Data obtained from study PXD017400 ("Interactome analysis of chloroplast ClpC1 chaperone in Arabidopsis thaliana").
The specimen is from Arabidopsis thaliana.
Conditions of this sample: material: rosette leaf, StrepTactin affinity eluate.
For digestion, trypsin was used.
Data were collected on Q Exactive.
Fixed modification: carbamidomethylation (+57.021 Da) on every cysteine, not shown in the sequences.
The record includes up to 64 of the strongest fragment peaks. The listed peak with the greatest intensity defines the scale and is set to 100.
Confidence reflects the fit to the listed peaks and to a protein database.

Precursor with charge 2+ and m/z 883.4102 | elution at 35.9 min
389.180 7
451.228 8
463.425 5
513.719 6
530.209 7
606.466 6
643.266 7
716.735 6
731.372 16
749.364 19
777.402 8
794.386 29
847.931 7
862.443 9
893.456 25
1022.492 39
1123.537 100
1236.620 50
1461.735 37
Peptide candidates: {"[Acetyl]-M[Oxidation]DPQLTEVSQQFER": 0.99}
Precursor error: +4.0 ppm | Matched intensity: 80% | Bond coverage: 7 of 13 | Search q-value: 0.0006 | Observed mass: 1764.806 Da | Stretches of unproven order: M1-D2, P3-Q4, S9-Q11, F12-R14
Peak identities: [(451.23, "y(3)+ +FER"), (794.39, "y(6)+ +SQQ"), (893.46, "y(7)+ +V"), (1022.49, "y(8)+ +E"), (1123.54, "y(9)+ +T"), (1236.62, "y(10)+ +L"), (1461.74, "y(12)+ +PQ"), (731.37, "y(12)++"), (643.27, "b(5)+")]